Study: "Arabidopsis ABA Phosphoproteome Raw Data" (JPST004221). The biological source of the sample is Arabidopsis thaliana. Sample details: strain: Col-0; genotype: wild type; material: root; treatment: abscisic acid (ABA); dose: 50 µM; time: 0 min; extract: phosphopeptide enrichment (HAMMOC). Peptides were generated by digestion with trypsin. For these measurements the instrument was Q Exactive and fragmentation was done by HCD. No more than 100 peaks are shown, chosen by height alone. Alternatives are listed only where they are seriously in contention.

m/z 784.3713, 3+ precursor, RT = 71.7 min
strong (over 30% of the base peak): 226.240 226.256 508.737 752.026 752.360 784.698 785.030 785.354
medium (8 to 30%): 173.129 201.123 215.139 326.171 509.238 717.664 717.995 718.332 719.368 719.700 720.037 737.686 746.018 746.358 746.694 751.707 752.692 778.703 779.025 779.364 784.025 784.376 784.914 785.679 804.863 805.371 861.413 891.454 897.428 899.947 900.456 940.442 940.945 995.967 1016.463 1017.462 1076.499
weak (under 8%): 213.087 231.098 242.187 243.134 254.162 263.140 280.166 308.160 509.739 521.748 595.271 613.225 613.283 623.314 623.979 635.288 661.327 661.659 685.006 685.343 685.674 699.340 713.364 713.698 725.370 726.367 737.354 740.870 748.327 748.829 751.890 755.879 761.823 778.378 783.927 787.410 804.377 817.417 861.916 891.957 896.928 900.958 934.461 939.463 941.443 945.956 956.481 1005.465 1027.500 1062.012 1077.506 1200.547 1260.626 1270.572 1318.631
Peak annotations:
  939.463 y9
  1260.626 y12
  899.947 y17 2+
  717.664 y20 3+
  201.123 b2
  242.187 y2-H2O
  891.454 y17-NH3 2+
  934.461 y18-H3PO4 2+
  173.129 a2
  751.707 prec-H3PO4 3+
  778.378 prec-H2O 3+
  778.703 prec-NH3 3+
  717.995 y20 3+ iso1
  718.332 y20 3+ iso2
  891.957 y17-NH3 2+ iso1
  900.456 y17 2+ iso1
  900.958 y17 2+ iso2
Proposed peptide: TVANS[Phospho]PEALQSPHSSESAFALK 0.90
Mods: phosphorylation on S5 | Elemental formula: C98H156N27O38P | Calculated monoisotopic mass: 2350.0842 Da | Error: +3.3 ppm | Matched intensity: 15% | Bonds covered: 4 of 21 | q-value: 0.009